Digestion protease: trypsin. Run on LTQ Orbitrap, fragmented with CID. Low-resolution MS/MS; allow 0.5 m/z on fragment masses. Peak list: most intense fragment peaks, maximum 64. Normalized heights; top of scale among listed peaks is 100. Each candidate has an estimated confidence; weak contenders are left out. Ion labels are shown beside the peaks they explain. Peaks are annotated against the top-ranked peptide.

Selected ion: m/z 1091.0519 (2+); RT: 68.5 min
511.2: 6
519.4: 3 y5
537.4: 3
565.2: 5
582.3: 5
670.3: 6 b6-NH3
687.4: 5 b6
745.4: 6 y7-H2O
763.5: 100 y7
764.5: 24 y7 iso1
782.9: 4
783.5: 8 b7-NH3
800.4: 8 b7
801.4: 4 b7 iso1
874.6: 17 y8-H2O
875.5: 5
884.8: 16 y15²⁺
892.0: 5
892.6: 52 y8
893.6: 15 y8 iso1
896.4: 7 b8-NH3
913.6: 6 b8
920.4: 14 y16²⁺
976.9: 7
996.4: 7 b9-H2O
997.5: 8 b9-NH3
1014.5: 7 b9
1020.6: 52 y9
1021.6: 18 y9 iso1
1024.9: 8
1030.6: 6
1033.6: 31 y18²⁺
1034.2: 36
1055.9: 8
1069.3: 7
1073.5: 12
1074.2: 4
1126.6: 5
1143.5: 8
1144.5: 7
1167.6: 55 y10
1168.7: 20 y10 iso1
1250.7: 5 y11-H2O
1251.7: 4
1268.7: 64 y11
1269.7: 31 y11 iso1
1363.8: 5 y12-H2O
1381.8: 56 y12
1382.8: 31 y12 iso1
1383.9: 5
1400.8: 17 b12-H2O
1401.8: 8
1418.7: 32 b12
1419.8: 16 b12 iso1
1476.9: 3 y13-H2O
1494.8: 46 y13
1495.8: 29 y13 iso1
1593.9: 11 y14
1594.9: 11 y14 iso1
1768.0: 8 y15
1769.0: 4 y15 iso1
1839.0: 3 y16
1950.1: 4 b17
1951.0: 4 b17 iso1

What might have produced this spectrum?
DNIAC[+71.0371]VILTFKEPFGTEGR
Reliability: high